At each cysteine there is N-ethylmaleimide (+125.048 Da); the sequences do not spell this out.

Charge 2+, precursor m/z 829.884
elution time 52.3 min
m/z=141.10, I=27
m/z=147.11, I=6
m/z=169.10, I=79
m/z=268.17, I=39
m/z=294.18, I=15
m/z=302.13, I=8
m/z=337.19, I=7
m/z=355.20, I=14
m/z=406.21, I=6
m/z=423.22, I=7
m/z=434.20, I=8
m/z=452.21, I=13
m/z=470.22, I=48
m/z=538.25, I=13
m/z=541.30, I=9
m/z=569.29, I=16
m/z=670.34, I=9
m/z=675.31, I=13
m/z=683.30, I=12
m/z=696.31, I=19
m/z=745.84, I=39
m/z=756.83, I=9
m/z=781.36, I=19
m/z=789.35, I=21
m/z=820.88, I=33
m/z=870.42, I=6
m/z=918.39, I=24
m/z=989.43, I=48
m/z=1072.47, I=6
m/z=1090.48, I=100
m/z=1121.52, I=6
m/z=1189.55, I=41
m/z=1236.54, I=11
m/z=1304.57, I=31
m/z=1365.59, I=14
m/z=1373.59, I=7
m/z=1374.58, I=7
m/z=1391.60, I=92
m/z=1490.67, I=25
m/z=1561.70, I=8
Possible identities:
  PAVSDVTAENHDEFK [99%]
PTMs: none; Calculated monoisotopic mass: 1657.7584 Da; Precursor neutral mass: 1657.753 Da; Peptide ends: one end was not made by the enzyme; Order taken from the database: none
Matched peaks: 141.10 a_2, 147.11 y_1, 169.10 b_2, 268.17 b_3, 294.18 y_2, 302.13 int VSD, 337.19 b_4-H2O, 355.20 b_4, 423.22 y_3, 452.21 b_5-H2O, 470.22 b_5, 538.25 y_4, 541.30 a_6, 569.29 b_6, 670.34 b_7, 675.31 y_5, 683.30 b_13++, 696.31 y_12++, 745.84 y_13++, 756.83 b_14++, 781.36 y_14++, 789.35 y_6, 820.88 parent-H2O++, 870.42 b_9, 918.39 y_7, 989.43 y_8, 1072.47 y_9-H2O, 1090.48 y_9, 1121.52 b_11, 1189.55 y_10, 1236.54 b_12, 1304.57 y_11, 1365.59 b_13, 1373.59 y_12-H2O, 1374.58 y_12-NH3, 1391.60 y_12, 1490.67 y_13, 1561.70 y_14

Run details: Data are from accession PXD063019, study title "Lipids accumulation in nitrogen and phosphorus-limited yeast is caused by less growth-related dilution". Organisms in this study: Yarrowia lipolytica and Rhodotorula toruloides. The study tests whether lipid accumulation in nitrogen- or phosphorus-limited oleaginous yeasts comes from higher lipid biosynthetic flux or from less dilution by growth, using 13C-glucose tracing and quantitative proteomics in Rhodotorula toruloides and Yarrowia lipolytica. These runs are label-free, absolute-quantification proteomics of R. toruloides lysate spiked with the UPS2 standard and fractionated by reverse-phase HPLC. Cleavage enzyme: trypsin. These are HCD spectra.